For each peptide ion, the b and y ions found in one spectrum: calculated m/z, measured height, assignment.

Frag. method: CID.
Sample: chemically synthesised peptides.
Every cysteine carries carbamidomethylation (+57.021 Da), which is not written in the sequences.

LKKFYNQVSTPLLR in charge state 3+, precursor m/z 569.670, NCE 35
242.186(4) = b2
249.674(5) = y4^2+
300.197(2) = y5^2+
397.732(2) = b6^2+
401.287(2) = y3
457.277(1) = y8^2+
461.761(13) = b7^2+
498.340(41) = y4
511.295(44) = b8^2+
514.298(3) = y9^2+
517.350(3) = b4
554.811(15) = b9^2+
599.388(17) = y5
605.335(14) = b10^2+
669.364(2) = y11^2+
680.413(4) = b5
686.420(100) = y6
710.403(2) = b12^2+
733.412(36) = y12^2+
766.945(3) = b13^2+
785.488(19) = y7
794.456(4) = b6
797.459(4) = y13^2+
922.515(2) = b7
1021.583(2) = b8

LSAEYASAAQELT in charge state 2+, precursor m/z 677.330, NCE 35
233.150(4) = y2
362.192(8) = y3
401.203(18) = b4
490.251(23) = y4
561.288(77) = y5
564.266(33) = b5
632.325(33) = y6
635.304(100) = b6
719.357(80) = y7
722.336(23) = b7
790.394(32) = y8
793.373(38) = b8
864.410(37) = b9
953.457(22) = y9
992.468(26) = b10
1082.500(4) = y10
1121.511(72) = b11
1234.595(12) = b12

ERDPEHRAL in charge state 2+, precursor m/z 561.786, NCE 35
286.151(4) = b2
359.240(3) = y3
361.701(1) = y6^2+
382.670(14) = b6^2+
401.178(80) = b3
460.720(17) = b7^2+
496.299(55) = y4
497.265(65) = y8^2+
498.231(2) = b4
627.273(34) = b5
722.394(100) = y6
764.332(3) = b6
837.421(5) = y7

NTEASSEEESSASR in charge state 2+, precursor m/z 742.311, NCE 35
216.098(6) = b2
262.151(11) = y2
333.188(20) = y3
345.140(11) = b3
416.178(26) = b4
420.220(33) = y4
491.210(2) = y9^2+
503.210(9) = b5
507.252(48) = y5
590.242(3) = b6
634.766(12) = y12^2+
636.295(45) = y6
685.289(11) = y13^2+
719.284(18) = b7
765.337(65) = y7
848.327(23) = b8
894.380(50) = y8
977.369(29) = b9
981.412(71) = y9
1064.401(18) = b10
1068.444(100) = y10
1139.481(74) = y11
1151.433(9) = b11
1222.471(8) = b12
1268.524(26) = y12
1309.503(8) = b13

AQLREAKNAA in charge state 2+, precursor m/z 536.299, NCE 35
200.103(12) = b2
275.135(5) = y3
313.187(5) = b3
399.235(33) = b7^2+
403.230(12) = y4
436.751(7) = y8^2+
456.257(72) = b8^2+
469.288(19) = b4
474.267(44) = y5
491.775(100) = b9^2+
500.780(28) = y9^2+
598.331(19) = b5
603.310(5) = y6
669.368(26) = b6
759.411(5) = y7
797.463(67) = b7
872.495(7) = y8

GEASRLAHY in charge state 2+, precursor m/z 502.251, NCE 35
182.081(3) = y1
187.071(4) = b2
319.140(19) = y2
373.701(2) = y6^2+
390.177(5) = y3
409.219(28) = y7^2+
411.714(100) = b8^2+
473.741(3) = y8^2+
614.326(4) = b6
659.362(2) = y5
685.363(33) = b7
746.394(5) = y6
817.432(7) = y7
822.422(8) = b8

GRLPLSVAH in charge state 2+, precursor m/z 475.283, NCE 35
156.077(35) = y1
214.130(3) = b2
227.114(16) = y2
326.182(3) = y3
327.214(3) = b3
362.229(3) = b7^2+
397.748(3) = b8^2+
413.214(4) = y4
537.351(6) = b5
623.351(5) = y6
624.383(7) = b6
723.451(29) = b7
736.435(5) = y7
794.488(100) = b8

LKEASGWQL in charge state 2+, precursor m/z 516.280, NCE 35
242.186(48) = b2
260.160(26) = y2
371.229(8) = b3
386.703(11) = b7^2+
442.266(49) = b4
446.240(7) = y3
450.732(100) = b8^2+
459.738(13) = y8^2+
503.261(14) = y4
529.298(23) = b5
586.320(8) = b6
590.293(32) = y5
661.330(8) = y6
772.399(68) = b7
790.373(36) = y7
900.457(32) = b8
918.468(4) = y8

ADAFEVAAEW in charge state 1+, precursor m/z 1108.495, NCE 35
534.219(1) = b5
575.282(3) = y5
633.288(11) = b6
704.325(17) = y6
775.362(30) = b8
851.393(1) = y7
904.405(100) = b9
922.430(3) = y8

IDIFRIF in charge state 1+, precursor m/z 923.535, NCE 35
435.271(1) = y3
582.340(2) = y4
645.372(17) = b5
695.424(100) = y5
758.456(10) = b6
810.451(2) = y6